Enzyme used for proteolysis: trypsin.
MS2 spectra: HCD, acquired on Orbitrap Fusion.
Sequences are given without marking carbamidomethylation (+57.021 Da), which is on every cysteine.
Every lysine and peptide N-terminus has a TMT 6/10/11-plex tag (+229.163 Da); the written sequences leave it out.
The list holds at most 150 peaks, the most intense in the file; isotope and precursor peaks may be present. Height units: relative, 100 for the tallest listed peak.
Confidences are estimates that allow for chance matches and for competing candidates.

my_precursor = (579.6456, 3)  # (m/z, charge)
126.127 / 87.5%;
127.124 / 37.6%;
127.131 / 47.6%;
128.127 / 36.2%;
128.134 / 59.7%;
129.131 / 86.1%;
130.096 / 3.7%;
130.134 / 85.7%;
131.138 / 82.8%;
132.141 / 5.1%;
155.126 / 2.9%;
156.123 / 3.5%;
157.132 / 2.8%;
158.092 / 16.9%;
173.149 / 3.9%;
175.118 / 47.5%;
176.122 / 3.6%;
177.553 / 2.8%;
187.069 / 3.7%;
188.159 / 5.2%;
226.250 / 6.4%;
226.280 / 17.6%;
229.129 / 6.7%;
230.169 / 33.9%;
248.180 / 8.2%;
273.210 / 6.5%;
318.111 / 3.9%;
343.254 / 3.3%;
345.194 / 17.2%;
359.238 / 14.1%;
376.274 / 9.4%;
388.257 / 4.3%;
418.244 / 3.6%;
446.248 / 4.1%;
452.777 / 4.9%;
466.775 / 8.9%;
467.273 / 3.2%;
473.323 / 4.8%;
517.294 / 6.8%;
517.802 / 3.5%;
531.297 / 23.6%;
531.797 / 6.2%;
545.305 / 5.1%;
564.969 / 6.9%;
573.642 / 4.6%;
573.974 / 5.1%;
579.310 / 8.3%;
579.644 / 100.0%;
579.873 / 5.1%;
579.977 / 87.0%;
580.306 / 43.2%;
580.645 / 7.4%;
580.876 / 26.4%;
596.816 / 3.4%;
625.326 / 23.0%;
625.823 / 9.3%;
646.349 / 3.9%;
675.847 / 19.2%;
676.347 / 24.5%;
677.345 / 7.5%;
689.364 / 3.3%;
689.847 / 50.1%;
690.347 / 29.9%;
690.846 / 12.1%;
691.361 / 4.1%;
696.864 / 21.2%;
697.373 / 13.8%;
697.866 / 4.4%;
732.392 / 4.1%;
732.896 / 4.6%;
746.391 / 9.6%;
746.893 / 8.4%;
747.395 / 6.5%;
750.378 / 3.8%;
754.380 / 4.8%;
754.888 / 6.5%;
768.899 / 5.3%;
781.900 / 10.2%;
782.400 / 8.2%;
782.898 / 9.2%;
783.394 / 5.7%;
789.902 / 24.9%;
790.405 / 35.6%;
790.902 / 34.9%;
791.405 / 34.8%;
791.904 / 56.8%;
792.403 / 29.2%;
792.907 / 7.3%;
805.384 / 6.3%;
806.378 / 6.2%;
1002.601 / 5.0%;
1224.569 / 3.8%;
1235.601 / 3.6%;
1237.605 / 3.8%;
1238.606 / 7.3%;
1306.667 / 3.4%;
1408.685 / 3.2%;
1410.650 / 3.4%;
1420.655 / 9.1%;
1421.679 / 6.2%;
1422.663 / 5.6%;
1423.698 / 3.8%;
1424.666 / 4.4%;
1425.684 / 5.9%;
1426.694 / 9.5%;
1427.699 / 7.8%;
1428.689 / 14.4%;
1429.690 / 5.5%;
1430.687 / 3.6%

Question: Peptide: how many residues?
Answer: A total of 11 residues.

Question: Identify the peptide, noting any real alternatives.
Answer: DTKEEMGELAR, probability 0.99

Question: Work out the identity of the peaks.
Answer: 175.12 y1 | 359.24 y3 | 545.31 y5 | 676.35 y6 | 805.38 y7 | 646.35 y9²⁺ | 696.86 y10²⁺ | 345.19 b1 | 446.25 b2 | 466.78 b4²⁺ | 531.30 b5²⁺ | 596.82 b6²⁺ | 625.33 b7²⁺ | 689.85 b8²⁺ | 746.39 b9²⁺ | 781.90 b10²⁺ | 158.09 y1-NH3 | 229.13 y2-NH3 | 418.24 a2 | 573.64 precursor-H2O³⁺ | 579.64 precursor³⁺ | 187.07 internal GE | 318.11 internal EMG | 230.17 intact tag | 126.13 reporter | 127.12 reporter | 127.13 reporter | 128.13 reporter | 128.13 reporter | 129.13 reporter | 130.13 reporter | 131.14 reporter | 132.14 reporter 13C | 176.12 y1 13C | 467.27 b4²⁺ 13C | 531.80 b5²⁺ 13C | 573.97 precursor-H2O³⁺ 13C | 579.98 precursor³⁺ 13C | 580.31 precursor³⁺ 13C2 | 580.65 precursor³⁺ 13C3 | 625.82 b7²⁺ 13C | 677.35 y6 13C | 690.35 b8²⁺ 13C | 690.85 b8²⁺ 13C2 | 746.89 b9²⁺ 13C | 747.40 b9²⁺ 13C2 | 782.40 b10²⁺ 13C | 782.90 b10²⁺ 13C2 | 783.39 b10²⁺ 13C3

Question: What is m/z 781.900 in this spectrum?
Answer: That peak, m/z 781.900, is b10²⁺: the first 10 residues (DTKEEMGELA), charge 2+.

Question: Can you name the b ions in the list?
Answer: b1, b2, b4, b5, b6, b7, b8, b9 and b10.

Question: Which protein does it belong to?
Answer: Unconventional myosin-XVIIIa (MYO18A, Q92614), residues 1882 to 1892.